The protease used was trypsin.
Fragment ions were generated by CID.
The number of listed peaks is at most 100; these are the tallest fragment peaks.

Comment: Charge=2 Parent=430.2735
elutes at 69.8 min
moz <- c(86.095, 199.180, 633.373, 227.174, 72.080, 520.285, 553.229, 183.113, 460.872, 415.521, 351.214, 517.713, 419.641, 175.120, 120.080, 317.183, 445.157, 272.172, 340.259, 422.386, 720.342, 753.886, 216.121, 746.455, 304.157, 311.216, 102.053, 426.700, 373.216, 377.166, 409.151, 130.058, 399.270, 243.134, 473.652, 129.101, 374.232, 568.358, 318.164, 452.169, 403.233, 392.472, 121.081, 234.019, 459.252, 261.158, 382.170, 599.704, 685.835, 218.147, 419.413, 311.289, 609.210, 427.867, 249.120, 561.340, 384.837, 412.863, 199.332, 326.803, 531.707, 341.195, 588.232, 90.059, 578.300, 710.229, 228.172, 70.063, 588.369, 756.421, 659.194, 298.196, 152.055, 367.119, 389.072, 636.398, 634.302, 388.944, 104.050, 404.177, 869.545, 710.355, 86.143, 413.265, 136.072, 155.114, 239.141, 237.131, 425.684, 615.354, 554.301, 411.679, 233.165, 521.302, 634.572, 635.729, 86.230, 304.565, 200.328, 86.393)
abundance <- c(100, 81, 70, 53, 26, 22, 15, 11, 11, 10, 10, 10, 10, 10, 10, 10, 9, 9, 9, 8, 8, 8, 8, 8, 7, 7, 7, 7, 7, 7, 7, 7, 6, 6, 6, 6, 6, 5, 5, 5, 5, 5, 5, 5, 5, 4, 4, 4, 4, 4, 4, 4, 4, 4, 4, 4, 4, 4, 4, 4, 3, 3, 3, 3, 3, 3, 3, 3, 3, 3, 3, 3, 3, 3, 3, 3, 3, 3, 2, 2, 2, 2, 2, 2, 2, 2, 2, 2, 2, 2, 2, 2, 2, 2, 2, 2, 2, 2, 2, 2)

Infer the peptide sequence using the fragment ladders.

The neutral mass calculated from the precursor m/z 430.2735 and charge 2+ is 858.532 Da.

y ions, from the C-terminus, starting at water plus a proton (19.018):
y1 175.120: +156.102 = R
y2 272.172: +97.052 = P
y3 373.216: +101.044 = T
y4 520.285: +147.069 = F
y5 633.373: +113.088 = L/I
y6 746.455: +113.082 = L/I
Delta mass, final y ion to intact peptide (MH+): 113.08 = L/I

b series, read from the N-terminus, starting from a proton (1.007):
b2 227.174: +226.167 = tentatively L/I + L/I
b3 340.259: +113.085 = L/I
b5 588.369: +248.110 = possibly F + T
Between the last b ion and the whole peptide (MH+ - H2O): 253.16 = possibly P + R

So the match is LLLFTPR, and its mass works out to 858.533 Da. Caveat: nothing in these steps tells L from I.

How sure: 99%
Annotation: 70.063 is immonium P, 86.095 is immonium L/I, 120.080 is immonium F, 175.120 is y1, 199.180 is a2, 227.174 is b2, 233.165 is int LF-CO, 261.158 is int LF, 272.172 is y2, 317.183 is y5^2, 340.259 is b3, 373.216 is y3, 520.285 is y4, 588.369 is b5, 615.354 is y5-H2O, 633.373 is y5, 746.455 is y6